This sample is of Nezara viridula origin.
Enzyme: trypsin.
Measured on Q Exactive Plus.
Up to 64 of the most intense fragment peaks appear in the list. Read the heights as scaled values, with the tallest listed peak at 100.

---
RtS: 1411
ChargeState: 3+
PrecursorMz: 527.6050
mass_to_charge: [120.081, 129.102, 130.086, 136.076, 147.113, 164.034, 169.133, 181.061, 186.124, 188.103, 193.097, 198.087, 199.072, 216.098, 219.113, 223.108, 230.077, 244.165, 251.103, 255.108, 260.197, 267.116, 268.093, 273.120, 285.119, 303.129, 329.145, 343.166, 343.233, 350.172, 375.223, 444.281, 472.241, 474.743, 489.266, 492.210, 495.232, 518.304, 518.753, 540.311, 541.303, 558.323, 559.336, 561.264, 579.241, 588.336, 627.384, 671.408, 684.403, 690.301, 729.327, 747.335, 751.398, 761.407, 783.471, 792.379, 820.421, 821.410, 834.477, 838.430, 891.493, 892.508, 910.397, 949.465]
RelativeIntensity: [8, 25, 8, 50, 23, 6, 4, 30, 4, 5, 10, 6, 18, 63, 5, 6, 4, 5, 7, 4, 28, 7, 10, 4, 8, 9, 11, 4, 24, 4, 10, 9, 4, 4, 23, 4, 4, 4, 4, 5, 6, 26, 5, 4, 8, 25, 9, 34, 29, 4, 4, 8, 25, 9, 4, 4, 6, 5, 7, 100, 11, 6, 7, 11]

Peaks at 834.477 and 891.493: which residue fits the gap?
The interval measures 57.016 and matches glycine (G), residue mass 57.021.

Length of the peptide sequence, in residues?
The peptide has 14 residues.

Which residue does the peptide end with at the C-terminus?
It is lysine (K).

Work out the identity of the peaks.
y1 +K at 147.113 | y3 +PV at 343.233 | y4 +T at 444.281 | y5 +N at 558.323 | y6 +L at 671.408 | y7 +Y at 834.477 | y8 +G at 891.493 | b5 at 561.264 | b7 +EG at 747.335 | b8 +Y at 910.397 | y1-18 at 129.102 | y1-17 at 130.086 | y5-18 at 540.311 | y5-17 at 541.303 | b7-18 at 729.327 | imm. Y at 136.076

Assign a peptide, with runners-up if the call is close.
MKETAEGYLNTPVK
Confidence in the match: near certain

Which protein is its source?
Heat shock 70 kDa protein cognate 5 (NEZAVI_LOCUS8019, A0A9P0MPP5), residues 166 to 179.